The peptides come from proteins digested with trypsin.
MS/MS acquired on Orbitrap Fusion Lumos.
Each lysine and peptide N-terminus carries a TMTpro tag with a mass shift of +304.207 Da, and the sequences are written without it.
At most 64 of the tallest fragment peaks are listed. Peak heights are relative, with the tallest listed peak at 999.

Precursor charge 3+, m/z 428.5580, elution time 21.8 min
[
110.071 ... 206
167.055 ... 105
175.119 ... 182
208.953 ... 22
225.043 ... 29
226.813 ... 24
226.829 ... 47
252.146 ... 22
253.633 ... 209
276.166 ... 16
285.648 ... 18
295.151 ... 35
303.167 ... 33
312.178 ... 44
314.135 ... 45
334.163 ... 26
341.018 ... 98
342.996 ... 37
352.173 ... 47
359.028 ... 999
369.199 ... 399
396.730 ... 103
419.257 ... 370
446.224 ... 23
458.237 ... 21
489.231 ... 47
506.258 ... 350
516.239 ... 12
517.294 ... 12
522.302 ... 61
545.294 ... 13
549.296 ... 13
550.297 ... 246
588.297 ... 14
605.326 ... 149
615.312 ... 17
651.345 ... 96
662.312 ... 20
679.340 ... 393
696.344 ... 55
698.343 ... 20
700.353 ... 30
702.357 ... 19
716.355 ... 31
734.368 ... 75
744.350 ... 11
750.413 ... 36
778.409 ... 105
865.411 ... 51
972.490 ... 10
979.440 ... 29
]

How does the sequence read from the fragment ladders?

The neutral mass is 1282.652 Da for the 3+ precursor at m/z 428.5580.

y ladder, read from the C-terminal end, beginning with water plus a proton (19.018):
y1 175.119: +156.101 = R
y2 312.178: +137.059 = H
y3 369.199: +57.021 = G
y4 506.258: +137.059 = H
y5 605.326: +99.068 = V
y6 734.368: +129.042 = E
y7 865.411: +131.043 = M
Intact peptide (MH+) less the final y ion: 418.25 = N with the terminal +304.21

The b series is read from the N-terminus and starts from a proton (1.007):
b1 419.257: +418.250 = N with the terminal +304.21
b2 550.297: +131.040 = M
b3 679.340: +129.043 = E
b4 778.409: +99.069 = V
b6 972.490: +194.081 = a gap that may be G + H (this step gives no order)
Interval from the last b ion to the full peptide (MH+ less H2O): 293.16 = a gap that may be H + R (this step gives no order)

We match the spectrum to NMEVHGHR, calculated mass 1282.653 Da.

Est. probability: 0.99
Peak identities: 110.071 = immonium H | 175.119 = y1 | 253.633 = y4²⁺ | 295.151 = y2-NH3 | 303.167 = y5²⁺ | 312.178 = y2 | 352.173 = y3-NH3 | 369.199 = y3 | 419.257 = b1 | 458.237 = b5²⁺ | 489.231 = y4-NH3 | 506.258 = y4 | 522.302 = a2 | 550.297 = b2 | 588.297 = y5-NH3 | 605.326 = y5 | 651.345 = a3 | 662.312 = b3-NH3 | 679.340 = b3 | 716.355 = y6-H2O | 734.368 = y6 | 750.413 = a4 | 778.409 = b4 | 865.411 = y7 | 972.490 = b6